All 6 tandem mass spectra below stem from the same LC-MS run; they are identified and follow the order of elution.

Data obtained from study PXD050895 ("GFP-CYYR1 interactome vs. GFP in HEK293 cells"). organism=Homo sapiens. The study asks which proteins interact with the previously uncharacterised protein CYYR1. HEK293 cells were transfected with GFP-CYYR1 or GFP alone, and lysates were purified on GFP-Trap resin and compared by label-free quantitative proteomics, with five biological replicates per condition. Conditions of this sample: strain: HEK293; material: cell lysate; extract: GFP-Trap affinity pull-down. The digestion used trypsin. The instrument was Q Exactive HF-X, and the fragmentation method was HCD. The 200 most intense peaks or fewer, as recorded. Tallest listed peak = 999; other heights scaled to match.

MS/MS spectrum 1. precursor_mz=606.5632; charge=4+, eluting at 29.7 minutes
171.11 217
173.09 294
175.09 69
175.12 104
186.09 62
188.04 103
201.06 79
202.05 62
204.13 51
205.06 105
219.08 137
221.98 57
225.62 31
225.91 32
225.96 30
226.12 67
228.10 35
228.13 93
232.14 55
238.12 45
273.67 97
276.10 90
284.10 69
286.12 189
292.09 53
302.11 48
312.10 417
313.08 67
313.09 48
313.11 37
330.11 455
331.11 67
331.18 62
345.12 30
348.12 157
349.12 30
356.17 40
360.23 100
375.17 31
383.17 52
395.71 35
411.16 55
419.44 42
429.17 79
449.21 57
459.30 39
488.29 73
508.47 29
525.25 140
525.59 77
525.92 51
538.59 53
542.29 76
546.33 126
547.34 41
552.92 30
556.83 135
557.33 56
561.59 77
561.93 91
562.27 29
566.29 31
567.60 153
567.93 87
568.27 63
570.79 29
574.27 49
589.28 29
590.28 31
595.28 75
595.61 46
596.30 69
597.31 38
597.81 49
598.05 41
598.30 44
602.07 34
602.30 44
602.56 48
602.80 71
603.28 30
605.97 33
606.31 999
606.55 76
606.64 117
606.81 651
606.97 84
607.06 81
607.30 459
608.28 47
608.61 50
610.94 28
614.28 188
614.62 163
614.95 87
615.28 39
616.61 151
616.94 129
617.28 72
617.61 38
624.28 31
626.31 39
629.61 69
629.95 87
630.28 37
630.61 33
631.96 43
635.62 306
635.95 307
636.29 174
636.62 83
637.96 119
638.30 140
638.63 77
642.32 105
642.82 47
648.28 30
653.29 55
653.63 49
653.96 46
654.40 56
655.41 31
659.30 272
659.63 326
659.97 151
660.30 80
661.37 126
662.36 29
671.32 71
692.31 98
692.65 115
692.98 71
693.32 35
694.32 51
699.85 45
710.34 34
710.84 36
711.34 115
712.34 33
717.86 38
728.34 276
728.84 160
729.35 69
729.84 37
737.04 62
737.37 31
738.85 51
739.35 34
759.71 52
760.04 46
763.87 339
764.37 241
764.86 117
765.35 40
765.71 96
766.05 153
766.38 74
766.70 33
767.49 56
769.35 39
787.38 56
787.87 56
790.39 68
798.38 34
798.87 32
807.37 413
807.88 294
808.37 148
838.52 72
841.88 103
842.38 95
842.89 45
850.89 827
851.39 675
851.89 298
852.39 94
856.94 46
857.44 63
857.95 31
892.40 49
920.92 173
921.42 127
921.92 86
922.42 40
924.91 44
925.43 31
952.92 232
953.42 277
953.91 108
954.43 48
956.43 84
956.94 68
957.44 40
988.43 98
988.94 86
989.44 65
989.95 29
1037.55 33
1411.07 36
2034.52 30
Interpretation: KSGVSDHWALDDHHALHLTRK (90%)
Mass error: -0.7 ppm
Intensity explained: 8%
Protein match: Methylcrotonoyl-CoA carboxylase beta chain, mitochondrial (MCCC2, Q9HCC0)
Measured neutral mass: 2422.224 Da
What each peak is: 356.17 b7^2, 449.21 b8^2, 488.29 y8^2, 552.92 b15^3, 556.83 y9^2, 557.33 y9^2 isotope, 574.27 b6, 590.28 b11-17^2, 602.07 p-18^4, 602.30 p-17^4, 602.56 p-17^4 isotope, 602.80 p-17^4 2nd isotope, 654.40 y5, 655.41 y5 isotope, 694.32 b7-17, 711.34 b7, 712.34 b7 isotope, 759.71 b20^3, 760.04 b20^3 isotope, 765.71 y20^3, 766.05 y20^3 isotope, 766.38 y20^3 2nd isotope, 767.49 y6, 838.52 y7, 856.94 y14^2, 857.44 y14^2 isotope, 857.95 y14^2 2nd isotope

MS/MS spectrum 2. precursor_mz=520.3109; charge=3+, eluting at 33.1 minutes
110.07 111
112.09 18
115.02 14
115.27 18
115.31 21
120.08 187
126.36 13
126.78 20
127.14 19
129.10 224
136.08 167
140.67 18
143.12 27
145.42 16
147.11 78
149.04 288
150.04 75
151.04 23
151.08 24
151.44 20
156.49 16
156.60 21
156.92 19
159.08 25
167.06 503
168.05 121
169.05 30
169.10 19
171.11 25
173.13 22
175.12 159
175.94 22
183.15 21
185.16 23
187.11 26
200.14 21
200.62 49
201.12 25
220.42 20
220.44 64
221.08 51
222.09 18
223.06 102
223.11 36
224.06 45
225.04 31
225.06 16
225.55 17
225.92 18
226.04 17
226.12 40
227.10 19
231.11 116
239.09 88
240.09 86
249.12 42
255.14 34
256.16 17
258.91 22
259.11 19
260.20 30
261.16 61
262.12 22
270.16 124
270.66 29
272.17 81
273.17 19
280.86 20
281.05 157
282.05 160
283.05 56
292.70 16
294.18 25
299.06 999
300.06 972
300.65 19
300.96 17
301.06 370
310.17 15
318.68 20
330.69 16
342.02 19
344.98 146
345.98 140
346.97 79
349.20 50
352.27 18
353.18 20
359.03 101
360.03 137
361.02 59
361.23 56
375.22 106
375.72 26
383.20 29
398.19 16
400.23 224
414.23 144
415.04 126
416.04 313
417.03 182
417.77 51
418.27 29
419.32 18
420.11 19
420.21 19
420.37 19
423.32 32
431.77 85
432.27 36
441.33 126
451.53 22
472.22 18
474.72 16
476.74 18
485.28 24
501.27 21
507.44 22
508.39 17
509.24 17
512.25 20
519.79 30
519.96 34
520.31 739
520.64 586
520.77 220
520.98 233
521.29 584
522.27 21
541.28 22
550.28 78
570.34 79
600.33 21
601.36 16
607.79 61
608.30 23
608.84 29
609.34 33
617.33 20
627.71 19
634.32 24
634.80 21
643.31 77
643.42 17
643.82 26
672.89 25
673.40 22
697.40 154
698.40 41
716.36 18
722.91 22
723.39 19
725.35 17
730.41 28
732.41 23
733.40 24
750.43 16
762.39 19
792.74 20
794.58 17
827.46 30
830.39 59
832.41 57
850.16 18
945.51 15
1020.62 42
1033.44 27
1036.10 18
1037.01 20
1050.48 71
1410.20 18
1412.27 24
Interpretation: RRPEPIIPVTQPR (90%)
Mass error: +0.3 ppm
Intensity explained: 16%
Protein match: Symplekin (SYMPK, Q92797)
Measured neutral mass: 1557.911 Da
What each peak is: 112.09 imm. R-17, 175.12 y1, 200.62 y3^2, 255.14 y2-17, 270.16 b4^2, 270.66 b4^2 isotope, 272.17 y2, 310.17 b5-17^2, 318.68 b5^2, 349.20 y6^2, 375.22 b6^2, 375.72 b6^2 isotope, 383.20 y3-17, 400.23 y3, 431.77 b7^2, 432.27 b7^2 isotope, 501.27 y4, 520.31 p^3, 522.27 b4-17, 697.40 y6, 698.40 y6 isotope, 732.41 b6-17, 1020.62 y9

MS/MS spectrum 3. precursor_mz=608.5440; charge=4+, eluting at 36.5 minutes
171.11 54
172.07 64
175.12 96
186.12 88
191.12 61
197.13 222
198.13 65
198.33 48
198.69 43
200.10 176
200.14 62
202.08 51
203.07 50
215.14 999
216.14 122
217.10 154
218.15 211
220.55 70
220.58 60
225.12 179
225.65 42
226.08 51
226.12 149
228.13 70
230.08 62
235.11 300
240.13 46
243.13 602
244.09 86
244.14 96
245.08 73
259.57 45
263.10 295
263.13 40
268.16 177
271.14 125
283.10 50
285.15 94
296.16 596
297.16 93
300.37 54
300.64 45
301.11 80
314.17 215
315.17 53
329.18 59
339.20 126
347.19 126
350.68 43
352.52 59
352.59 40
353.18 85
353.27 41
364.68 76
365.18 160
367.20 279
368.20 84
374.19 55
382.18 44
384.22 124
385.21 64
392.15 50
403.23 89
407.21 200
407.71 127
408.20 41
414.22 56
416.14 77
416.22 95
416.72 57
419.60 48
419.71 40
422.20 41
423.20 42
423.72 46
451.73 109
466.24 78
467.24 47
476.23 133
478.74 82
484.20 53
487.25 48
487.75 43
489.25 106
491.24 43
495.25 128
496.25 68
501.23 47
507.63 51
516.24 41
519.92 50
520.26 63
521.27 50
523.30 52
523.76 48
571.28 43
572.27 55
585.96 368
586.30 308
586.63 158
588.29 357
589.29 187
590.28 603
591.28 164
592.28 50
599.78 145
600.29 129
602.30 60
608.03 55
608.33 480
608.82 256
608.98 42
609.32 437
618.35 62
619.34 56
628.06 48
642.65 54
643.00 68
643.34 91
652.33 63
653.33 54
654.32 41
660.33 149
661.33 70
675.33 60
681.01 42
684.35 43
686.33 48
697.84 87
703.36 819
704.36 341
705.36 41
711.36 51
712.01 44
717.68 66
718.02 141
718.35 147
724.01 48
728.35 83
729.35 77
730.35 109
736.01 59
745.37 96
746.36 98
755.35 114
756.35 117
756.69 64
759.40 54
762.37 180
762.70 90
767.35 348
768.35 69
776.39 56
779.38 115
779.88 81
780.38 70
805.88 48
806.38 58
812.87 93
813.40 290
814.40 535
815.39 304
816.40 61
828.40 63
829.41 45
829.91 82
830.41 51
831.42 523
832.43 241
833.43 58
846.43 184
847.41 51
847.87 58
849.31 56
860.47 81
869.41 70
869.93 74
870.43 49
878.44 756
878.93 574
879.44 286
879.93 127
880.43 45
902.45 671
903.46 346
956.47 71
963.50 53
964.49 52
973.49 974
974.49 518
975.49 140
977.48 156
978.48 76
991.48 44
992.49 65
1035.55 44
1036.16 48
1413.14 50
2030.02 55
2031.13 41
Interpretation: FDENGLPTHDMEGKELSKGQAK (90%)
Mass error: -0.7 ppm
Intensity explained: 18%
Protein match: Cysteine--tRNA ligase, cytoplasmic (CARS1, P49589)
Measured neutral mass: 2430.147 Da
What each peak is: 200.14 y2-18, 218.15 y2, 235.11 a2, 263.10 b2, 329.18 y3-17, 392.15 b3, 403.23 y4, 519.92 y14^3, 520.26 y14^3 isotope, 523.30 y10^2, 585.96 y16^3, 586.30 y16^3 isotope, 586.63 y16^3 2nd isotope, 618.35 y6, 642.65 y18^3, 762.37 b21^3, 762.70 b21^3 isotope, 779.38 y14^2, 779.88 y14^2 isotope, 780.38 y14^2 2nd isotope, 829.91 y15^2, 830.41 y15^2 isotope, 860.47 y8, 869.93 y16-17^2, 870.43 y16-17^2 isotope, 878.44 y16^2, 878.93 y16^2 isotope, 879.44 y16^2 2nd isotope, 879.93 y16^2 3rd isotope, 963.50 y18^2
Probably mixed in: ELAAQLNEEAK, 2+, precursor 608.31. Ions: 243.13 b2, 314.17 b3, 347.19 y3, 476.23 y4, 590.28 y5, 703.36 y6, 831.42 y7, 902.45 y8, 973.49 y9

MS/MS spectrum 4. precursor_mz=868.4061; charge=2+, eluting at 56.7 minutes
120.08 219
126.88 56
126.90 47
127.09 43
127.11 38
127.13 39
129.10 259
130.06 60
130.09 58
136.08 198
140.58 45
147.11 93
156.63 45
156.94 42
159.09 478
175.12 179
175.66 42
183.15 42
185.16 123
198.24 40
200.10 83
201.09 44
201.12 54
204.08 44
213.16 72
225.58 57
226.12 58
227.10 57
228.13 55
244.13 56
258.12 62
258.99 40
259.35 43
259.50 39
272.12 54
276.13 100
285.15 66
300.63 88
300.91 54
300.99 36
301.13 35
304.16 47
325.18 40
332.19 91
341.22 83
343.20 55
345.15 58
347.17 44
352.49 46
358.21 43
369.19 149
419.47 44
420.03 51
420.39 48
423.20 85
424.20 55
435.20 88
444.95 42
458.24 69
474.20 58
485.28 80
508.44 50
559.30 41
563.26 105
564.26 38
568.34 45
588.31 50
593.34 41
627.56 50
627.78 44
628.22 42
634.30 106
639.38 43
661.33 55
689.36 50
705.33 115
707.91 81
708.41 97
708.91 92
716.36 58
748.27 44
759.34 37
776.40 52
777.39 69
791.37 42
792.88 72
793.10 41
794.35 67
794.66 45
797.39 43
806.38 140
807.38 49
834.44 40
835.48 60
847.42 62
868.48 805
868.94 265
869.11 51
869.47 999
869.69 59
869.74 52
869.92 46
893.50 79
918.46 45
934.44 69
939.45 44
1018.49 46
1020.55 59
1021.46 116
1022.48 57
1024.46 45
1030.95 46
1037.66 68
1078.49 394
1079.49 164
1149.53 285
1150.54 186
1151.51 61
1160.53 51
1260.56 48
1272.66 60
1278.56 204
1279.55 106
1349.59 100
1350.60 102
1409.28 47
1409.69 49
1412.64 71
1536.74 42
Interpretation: LCQAPGPAPGGEEAADPR (85%)
Mass error: -1.1 ppm
Intensity explained: 18%
Protein match: Neuropeptide FF receptor 1 (NPFFR1, Q9GZQ6)
Measured neutral mass: 1734.798 Da
What each peak is: 175.12 y1, 345.15 b3, 369.19 y3-18, 458.24 y4, 1078.49 b12, 1079.49 b12 isotope, 1149.53 y12-17, 1150.54 y12-17 isotope, 1260.56 b14-18, 1278.56 b14, 1279.55 b14 isotope, 1349.59 b15, 1350.60 b15 isotope

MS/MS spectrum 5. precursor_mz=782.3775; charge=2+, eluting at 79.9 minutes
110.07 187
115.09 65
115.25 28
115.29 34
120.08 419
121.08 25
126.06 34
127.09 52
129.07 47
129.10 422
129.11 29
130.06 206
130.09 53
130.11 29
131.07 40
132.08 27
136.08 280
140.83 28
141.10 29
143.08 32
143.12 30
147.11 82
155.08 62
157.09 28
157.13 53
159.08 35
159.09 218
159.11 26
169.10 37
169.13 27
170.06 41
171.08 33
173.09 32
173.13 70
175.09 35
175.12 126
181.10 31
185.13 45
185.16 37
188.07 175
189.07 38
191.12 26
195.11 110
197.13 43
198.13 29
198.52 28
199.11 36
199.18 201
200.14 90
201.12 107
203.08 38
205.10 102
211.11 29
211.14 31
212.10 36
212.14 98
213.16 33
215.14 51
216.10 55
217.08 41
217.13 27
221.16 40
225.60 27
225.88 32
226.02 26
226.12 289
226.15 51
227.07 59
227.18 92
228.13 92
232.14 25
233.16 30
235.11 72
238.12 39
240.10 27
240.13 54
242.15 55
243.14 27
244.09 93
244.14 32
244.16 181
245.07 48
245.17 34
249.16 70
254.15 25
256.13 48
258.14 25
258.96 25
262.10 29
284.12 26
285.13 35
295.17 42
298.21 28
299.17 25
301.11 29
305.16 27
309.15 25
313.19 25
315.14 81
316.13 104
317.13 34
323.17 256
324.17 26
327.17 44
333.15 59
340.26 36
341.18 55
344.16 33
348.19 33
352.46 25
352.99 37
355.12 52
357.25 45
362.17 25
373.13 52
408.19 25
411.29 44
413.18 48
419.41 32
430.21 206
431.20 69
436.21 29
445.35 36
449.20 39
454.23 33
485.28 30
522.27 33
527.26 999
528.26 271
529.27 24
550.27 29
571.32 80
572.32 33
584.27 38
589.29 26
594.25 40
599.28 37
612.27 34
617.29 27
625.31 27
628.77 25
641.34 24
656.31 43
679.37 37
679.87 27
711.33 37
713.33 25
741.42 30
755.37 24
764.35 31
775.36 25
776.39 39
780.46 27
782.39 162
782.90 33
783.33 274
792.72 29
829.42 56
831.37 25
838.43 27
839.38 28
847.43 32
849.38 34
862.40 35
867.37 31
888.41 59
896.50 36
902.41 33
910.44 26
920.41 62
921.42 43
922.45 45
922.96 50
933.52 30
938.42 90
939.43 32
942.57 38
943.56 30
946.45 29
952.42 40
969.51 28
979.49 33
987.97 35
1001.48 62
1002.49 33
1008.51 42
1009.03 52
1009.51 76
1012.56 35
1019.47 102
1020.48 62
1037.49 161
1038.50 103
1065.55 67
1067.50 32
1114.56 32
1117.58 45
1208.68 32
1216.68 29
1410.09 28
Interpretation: APGTPTYSYVPPQW (99%)
Mass error: -0.1 ppm
Intensity explained: 31%
Protein match: Myelin-associated neurite-outgrowth inhibitor (FAM168B, A1KXE4)
Measured neutral mass: 1562.740 Da
What each peak is: 136.08 imm. Y, 141.10 a2, 159.09 imm. W, 169.10 b2, 198.13 a3, 205.10 y1, 226.12 b3, 238.12 internal PGT-18, 256.13 internal PGT, 299.17 a4, 309.15 b4-18, 315.14 y2-18, 316.13 y2-17, 317.13 y2-17 isotope, 323.17 internal PPQ, 324.17 internal PPQ isotope, 327.17 b4, 333.15 y2, 362.17 internal PTY, 413.18 y3-17, 430.21 y3, 449.20 internal PTYS, 454.23 internal PGTPT, 527.26 y4, 528.26 y4 isotope, 612.27 internal PTYSY, 775.36 b8, 920.41 b9-18, 921.42 b9-18 isotope, 938.42 b9, 939.43 b9 isotope, 1037.49 b10, 1038.50 b10 isotope

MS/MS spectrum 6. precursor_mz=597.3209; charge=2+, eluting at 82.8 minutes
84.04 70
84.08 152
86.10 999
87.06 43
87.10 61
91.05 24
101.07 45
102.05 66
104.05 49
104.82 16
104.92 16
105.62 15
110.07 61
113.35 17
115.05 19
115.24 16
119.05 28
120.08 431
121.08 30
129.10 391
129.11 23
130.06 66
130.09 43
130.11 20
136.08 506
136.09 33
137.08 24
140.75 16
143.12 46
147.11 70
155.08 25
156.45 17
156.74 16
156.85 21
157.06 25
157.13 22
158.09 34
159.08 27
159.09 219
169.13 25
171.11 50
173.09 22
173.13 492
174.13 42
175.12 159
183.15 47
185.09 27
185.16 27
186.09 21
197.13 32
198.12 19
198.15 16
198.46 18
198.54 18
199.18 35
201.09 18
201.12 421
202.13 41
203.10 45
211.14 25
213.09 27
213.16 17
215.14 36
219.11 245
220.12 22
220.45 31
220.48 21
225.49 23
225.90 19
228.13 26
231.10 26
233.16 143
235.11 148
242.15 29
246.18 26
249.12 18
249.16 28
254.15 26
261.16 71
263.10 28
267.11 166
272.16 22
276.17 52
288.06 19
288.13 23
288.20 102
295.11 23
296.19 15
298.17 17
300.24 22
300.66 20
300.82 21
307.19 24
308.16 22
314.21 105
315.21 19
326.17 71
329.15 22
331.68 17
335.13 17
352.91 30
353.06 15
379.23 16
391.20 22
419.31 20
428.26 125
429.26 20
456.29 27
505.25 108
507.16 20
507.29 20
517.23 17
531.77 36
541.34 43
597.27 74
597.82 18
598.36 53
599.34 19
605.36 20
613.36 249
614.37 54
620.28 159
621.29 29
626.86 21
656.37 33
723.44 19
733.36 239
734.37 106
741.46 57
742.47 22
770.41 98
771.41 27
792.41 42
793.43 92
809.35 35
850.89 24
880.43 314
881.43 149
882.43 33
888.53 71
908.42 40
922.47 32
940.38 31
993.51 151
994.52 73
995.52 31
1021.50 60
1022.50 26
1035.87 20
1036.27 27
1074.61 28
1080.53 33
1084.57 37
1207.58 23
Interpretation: SLLFLDNCLR (99%)
Mass error: -0.2 ppm
Intensity explained: 43%
Protein match: Queuine tRNA-ribosyltransferase accessory subunit 2 (QTRT2, Q9H974)
Measured neutral mass: 1192.627 Da
What each peak is: 86.10 imm. L/I, 87.06 imm. N, 87.10 imm. L/I isotope, 120.08 imm. F, 121.08 imm. F isotope, 129.11 imm. R, 158.09 y1-17, 173.13 a2, 174.13 a2 isotope, 175.12 y1, 201.12 b2, 202.13 b2 isotope, 233.16 internal LF-28, 261.16 internal LF, 288.20 y2, 296.19 b3-18, 314.21 b3, 315.21 b3 isotope, 505.25 y4, 620.28 y5, 621.29 y5 isotope, 733.36 y6, 734.37 y6 isotope, 880.43 y7, 881.43 y7 isotope, 882.43 y7 2nd isotope, 993.51 y8